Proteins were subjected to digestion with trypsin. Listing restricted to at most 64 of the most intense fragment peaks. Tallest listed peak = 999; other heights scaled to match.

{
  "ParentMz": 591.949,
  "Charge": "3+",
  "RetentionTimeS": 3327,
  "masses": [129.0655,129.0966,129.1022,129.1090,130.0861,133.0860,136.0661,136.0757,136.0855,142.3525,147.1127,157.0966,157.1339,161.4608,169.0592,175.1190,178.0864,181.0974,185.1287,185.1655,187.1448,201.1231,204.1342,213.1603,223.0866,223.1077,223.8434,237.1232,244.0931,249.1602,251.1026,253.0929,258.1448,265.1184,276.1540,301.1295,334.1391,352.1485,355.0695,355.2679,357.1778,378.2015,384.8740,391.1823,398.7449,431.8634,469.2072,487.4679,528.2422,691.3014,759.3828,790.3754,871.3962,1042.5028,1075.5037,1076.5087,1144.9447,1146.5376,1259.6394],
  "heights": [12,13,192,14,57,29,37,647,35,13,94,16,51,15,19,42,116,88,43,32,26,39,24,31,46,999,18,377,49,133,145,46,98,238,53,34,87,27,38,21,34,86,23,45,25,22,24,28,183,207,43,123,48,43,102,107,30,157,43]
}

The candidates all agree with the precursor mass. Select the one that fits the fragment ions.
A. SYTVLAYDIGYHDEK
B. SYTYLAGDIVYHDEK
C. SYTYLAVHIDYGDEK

Answer: B (SYTYLAGDIVYHDEK).

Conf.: 0.99
Ions assigned:
223.1077	a2+
136.0757	Imm-Y
237.1232	internal YT-CO
265.1184	internal YT
691.3014	y5+
129.1022	y1-H2O+
528.2422	y4+
1146.5376	y10+
251.1026	b2+
790.3754	y6+
1076.5087	y9+ iso1
1075.5037	y9+
258.1448	y2-H2O+
147.1127	y1+
334.1391	b3-H2O+
378.2015	internal TYL
130.0861	y1-NH3+
276.1540	y2+
157.1339	internal LA-CO
244.0931	internal AGD
871.3962	b8+
253.0929	internal HD
391.1823	y3+
185.1287	internal LA
1259.6394	y11+
301.1295	internal YH
357.1778	internal LAGD
185.1655	internal IV-CO
213.1603	internal IV
352.1485	b3+
129.0655	internal AG